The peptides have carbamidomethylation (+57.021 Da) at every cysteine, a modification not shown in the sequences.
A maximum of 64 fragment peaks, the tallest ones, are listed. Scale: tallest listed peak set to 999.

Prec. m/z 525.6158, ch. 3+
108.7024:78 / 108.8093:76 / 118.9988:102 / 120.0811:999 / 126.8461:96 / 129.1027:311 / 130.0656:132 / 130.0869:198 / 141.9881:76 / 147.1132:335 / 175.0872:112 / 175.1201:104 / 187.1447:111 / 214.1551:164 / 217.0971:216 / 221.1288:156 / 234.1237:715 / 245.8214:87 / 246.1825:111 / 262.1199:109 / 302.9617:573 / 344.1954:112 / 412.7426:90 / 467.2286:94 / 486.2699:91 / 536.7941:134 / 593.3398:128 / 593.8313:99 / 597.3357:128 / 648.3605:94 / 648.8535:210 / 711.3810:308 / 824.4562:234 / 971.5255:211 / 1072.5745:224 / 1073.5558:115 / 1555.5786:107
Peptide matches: {"NFQLTFLNHDVVK": 0.99}
Chemical formula: C73H111N19O20 | Monoisotopic mass: 1573.8253 Da | Matched intensity: 64% | Bond coverage: 9 of 12 | Source protein: DBF4-type zinc finger-containing protein 2 (ZDBF2, Q9HCK1) | Location: 2145-2157 | Taxon: Homo sapiens | Order not fixed by the main ion series: N1-F2, H9-V11
Identified fragments: y1+ (147.1132) | y2+ (246.1825) | y5+ (597.3357) | y6+ (711.3810) | y7+ (824.4562) | y7++ (412.7426) | y8+ (971.5255) | y8++ (486.2699) | y9+ (1072.5745) | y9++ (536.7941) | y10++ (593.3398) | b2+ (262.1199) | y1-H2O+ (129.1027) | y1-NH3+ (130.0869) | y11-H2O++ (648.3605) | y11-NH3++ (648.8535) | a2+ (234.1237) | F immonium (120.0811)

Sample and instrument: Sample: Homo sapiens. Conditions of this sample: strain: HEK293; material: cells; extract: FLAG immunoprecipitation. The protein sample was treated with trypsin for digestion. Instrument = Q Exactive HF; fragmentation = HCD.